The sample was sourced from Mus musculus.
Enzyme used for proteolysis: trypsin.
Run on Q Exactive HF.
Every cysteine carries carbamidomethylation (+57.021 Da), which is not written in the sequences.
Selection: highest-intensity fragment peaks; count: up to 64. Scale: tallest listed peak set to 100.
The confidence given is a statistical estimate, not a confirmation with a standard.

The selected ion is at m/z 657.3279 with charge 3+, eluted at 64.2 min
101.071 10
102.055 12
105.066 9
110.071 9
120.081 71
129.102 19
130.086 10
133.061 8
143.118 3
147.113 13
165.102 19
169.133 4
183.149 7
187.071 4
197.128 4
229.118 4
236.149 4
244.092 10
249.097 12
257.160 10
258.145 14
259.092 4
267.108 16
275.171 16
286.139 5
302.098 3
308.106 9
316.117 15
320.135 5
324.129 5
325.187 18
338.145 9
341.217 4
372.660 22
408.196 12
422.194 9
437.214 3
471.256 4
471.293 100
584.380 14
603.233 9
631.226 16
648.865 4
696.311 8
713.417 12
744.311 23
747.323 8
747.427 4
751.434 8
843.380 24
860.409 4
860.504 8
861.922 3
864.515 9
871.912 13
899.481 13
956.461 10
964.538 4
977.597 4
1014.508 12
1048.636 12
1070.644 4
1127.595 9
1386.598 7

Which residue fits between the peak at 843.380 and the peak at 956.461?
The gap is 113.081, which matches leucine or isoleucine (L/I), residue mass 113.084.

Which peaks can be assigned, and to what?
147.113 = y1, 275.171 = y2, 471.293 = y4, 236.149 = y4++, 584.380 = y5, 713.417 = y6, 899.481 = y8, 1014.508 = y9, 1127.595 = y10, 308.106 = b2, 631.226 = b5, 316.117 = b5++, 744.311 = b6, 372.660 = b6++, 843.380 = b7, 422.194 = b7++, 956.461 = b8, 1386.598 = b12, 129.102 = y1-H2O, 130.086 = y1-NH3, 257.160 = y2-H2O, 258.145 = y2-NH3, 603.233 = a5, 169.133 = internal-PV-CO, 187.071 = internal-DA, 197.128 = internal-PV, 229.118 = internal-LD, 259.092 = internal-EE, 286.139 = internal-LDG, 302.098 = internal-DGE, 324.129 = internal-DAH, 325.187 = internal-PVQ, 437.214 = internal-DAHL, 101.071 = imm Q, 102.055 = imm E, 110.071 = imm H, 120.081 = imm F

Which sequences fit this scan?
FCDAHLVLDGEEIPVQK, probability 0.99
Probably co-isolated: EHALLAYTLGVK, 2+, precursor 657.87. Ions: 267.108 = b2, 338.145 = b3, 751.434 = y7, 864.515 = y8, 977.597 = y9, 1048.636 = y10